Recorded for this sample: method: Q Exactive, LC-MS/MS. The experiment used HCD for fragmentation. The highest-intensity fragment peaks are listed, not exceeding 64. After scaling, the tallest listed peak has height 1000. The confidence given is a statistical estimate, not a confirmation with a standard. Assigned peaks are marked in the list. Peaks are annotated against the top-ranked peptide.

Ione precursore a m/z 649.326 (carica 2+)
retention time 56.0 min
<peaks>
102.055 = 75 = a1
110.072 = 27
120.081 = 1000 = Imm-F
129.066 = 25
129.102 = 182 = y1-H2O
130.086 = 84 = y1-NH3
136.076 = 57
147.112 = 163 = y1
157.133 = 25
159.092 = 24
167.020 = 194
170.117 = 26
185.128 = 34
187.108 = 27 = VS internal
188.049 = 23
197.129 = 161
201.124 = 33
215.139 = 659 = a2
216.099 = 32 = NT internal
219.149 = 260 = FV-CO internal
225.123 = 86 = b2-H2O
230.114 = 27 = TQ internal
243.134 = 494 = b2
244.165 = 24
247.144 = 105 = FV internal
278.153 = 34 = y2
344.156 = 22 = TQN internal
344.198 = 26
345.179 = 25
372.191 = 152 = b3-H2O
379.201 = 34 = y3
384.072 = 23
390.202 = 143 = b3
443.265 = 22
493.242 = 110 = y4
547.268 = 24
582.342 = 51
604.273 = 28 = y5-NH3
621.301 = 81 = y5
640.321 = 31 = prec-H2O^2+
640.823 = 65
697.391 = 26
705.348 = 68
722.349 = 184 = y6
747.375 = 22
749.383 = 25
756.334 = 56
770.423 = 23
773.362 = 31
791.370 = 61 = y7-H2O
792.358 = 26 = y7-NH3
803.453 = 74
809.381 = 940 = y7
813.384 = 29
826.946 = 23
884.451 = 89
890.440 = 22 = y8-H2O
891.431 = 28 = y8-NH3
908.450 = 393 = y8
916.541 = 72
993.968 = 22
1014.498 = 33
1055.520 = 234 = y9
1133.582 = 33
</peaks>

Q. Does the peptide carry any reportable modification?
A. No, none to report.

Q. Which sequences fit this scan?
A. ELFVSTQNTMK
Match confidence: confident, 99%

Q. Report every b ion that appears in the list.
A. b2 and b3.

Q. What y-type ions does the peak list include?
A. y1, y2, y3, y4, y5, y6, y7, y8 and y9.

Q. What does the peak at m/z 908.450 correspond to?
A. It is y8 at m/z 908.450: the last 8 residues (VSTQNTMK), charge 1+.

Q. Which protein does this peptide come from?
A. Xanthine dehydrogenase/oxidase (XDH, P47989), residues 762 to 772.